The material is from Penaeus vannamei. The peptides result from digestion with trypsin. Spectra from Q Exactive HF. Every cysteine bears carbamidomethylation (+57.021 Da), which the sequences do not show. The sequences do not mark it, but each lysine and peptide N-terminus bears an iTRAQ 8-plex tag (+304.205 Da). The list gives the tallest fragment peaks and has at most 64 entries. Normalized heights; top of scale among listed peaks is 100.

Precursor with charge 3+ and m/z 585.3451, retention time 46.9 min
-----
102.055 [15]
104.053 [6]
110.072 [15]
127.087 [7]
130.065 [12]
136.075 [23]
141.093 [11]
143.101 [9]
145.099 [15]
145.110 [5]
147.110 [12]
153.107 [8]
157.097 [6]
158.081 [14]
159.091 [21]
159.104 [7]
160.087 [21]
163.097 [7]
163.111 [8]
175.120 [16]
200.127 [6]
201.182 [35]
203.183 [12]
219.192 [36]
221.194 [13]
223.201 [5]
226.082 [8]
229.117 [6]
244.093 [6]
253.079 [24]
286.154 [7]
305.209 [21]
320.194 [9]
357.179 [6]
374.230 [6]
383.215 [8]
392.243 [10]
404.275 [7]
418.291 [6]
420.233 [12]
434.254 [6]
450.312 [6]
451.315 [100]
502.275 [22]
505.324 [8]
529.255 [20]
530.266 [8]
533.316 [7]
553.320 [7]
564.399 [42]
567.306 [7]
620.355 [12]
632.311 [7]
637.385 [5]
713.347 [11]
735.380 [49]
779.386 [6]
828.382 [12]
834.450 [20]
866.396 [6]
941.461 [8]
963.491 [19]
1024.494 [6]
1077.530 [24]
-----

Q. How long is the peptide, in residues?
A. 10 residues in total.

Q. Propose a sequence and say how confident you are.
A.
1. SIDDVENLIK: secure

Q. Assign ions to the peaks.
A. 102.055 (immonium E); 305.209 (intact tag); 392.243 (b1); 451.315 (y1); 505.324 (b2); 564.399 (y2); 620.355 (b3); 735.380 (b4); 834.450 (b5); 963.491 (b6); 1077.530 (b7)

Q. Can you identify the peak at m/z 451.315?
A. The signal at m/z 451.315 is annotated y1: the last residue (K), charge 1+.

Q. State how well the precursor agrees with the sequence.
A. Using the theoretical m/z of 585.3434, one obtains an error of +3.0 ppm.

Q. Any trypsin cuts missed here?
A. Count: 0.

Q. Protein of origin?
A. Spectrin beta chain (C7M84_024728, A0A423U089), residues 2047 to 2056.